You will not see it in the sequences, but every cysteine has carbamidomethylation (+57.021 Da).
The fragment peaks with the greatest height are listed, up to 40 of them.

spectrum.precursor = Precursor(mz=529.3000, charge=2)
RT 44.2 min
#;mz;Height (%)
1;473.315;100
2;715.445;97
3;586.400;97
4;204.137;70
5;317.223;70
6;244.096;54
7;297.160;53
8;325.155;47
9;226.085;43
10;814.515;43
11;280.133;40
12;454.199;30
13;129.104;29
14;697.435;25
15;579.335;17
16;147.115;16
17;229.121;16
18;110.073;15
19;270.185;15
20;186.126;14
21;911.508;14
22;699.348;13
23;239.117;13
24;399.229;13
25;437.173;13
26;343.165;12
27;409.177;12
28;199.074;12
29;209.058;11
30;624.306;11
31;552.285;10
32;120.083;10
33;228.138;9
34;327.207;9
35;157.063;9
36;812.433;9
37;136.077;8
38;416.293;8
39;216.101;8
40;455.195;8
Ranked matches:
#1 ENVELGVIGK (confidence 99%)
PTMs: none
Elemental formula: C46H80N12O16
Calculated monoisotopic mass: 1056.5815 Da
Matched intensity: 75%
Bond coverage: 8 of 9
Organism: Homo sapiens
Precursor neutral mass: 1056.585 Da
Order not fixed by the main ion series: E1-N2
Explained peaks:
- 129.104: y1-H2O
- 147.115: y1
- 186.126: y2-H2O
- 204.137: y2
- 216.101: a2
- 226.085: b2-H2O
- 229.121: internal VE
- 244.096: b2
- 270.185: internal LGV
- 317.223: y3
- 325.155: b3-H2O
- 327.207: internal GVIG
- 343.165: b3
- 399.229: internal VELG
- 416.293: y4
- 454.199: b4-H2O
- 473.315: y5
- 586.400: y6
- 624.306: b6-H2O
- 697.435: y7-H2O
- 715.445: y7
- 814.515: y8

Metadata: This sample is of Homo sapiens origin. Fragmentation by HCD.